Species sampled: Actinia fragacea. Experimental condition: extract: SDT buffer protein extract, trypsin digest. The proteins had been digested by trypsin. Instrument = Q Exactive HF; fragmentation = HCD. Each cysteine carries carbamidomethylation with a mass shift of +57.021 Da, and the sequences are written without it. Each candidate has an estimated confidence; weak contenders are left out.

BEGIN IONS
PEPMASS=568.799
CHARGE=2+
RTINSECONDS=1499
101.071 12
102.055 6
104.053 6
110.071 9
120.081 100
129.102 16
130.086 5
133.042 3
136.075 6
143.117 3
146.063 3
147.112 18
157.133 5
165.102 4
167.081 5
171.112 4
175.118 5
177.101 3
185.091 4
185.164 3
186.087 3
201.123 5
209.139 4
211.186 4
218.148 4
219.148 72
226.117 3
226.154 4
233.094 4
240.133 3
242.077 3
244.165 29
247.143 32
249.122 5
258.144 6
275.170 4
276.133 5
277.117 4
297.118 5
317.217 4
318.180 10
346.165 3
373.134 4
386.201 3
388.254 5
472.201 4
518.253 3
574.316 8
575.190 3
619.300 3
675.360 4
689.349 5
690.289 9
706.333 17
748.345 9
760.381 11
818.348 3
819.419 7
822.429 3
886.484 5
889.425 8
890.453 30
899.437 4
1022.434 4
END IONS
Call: FVALSTNEQK (prob. 99%)
Elemental formula: C50H81N13O17; Theoretical neutral mass: 1135.5873 Da; Bonds covered: 7 of 9; From protein: Glucose-6-phosphate isomerase (LOC116289815, A0A6P8HIW4); Protein positions: 255-264; Order taken from the database: F1-V2, N7-E8
Peak annotations: 147.112 y1 +K | 275.170 y2 +Q | 518.253 y4 +NE | 619.300 y5 +T | 706.333 y6 +S | 819.419 y7 +L | 890.453 y8 +A | 247.143 b2 +FV | 318.180 b3 +A | 129.102 y1-H2O | 130.086 y1-NH3 | 258.144 y2-NH3 | 386.201 y3-H2O | 219.148 a2 | 143.117 internal VA-CO | 171.112 internal VA | 201.123 internal LS | 101.071 immonium Q | 102.055 immonium E | 120.081 immonium F